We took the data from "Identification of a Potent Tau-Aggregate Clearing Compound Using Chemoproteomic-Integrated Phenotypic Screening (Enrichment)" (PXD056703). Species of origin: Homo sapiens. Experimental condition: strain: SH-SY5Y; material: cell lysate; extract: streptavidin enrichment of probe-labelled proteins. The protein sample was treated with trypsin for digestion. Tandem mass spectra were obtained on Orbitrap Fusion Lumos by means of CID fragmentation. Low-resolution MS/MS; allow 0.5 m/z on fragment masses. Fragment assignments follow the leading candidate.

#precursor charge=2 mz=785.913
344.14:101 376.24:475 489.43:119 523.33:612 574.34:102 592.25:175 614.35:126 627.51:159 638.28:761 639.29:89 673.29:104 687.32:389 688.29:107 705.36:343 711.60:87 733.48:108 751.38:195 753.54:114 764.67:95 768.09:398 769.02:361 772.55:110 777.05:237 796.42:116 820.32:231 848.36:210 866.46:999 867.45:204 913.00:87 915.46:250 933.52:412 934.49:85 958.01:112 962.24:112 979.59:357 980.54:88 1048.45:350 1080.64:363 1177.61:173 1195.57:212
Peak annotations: [(376.24, "y1 +K[TMT6plex]"), (523.33, "y2 +F"), (638.28, "y3 +D"), (751.38, "y4 +L"), (866.46, "y5 +D"), (979.59, "y6 +I"), (1080.64, "y7 +T"), (614.35, "y8++ +F"), (344.14, "b3 +DLD"), (592.25, "b5 +FT"), (705.36, "b6 +I"), (820.32, "b7 +D"), (933.52, "b8 +L"), (1048.45, "b9 +D"), (1195.57, "b10 +F"), (733.48, "y4-H2O"), (687.32, "b6-H2O"), (915.46, "b8-H2O"), (1177.61, "b10-H2O"), (777.05, "prec-H2O++"), (639.29, "y3 iso1"), (688.29, "b6-H2O iso1"), (867.45, "y5 iso1"), (934.49, "b8 iso1"), (980.54, "y6 iso1")]
Peptide call: DLDFTIDLDFK[TMT6plex], 99%
Mods: a TMT 6/10/11-plex tag on K11
Theoretical neutral mass: 1569.8129 Da
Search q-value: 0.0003
Source protein: Protein arginine N-methyltransferase 1 (PRMT1, Q99873)
Position in protein: 346-356
Organism: Homo sapiens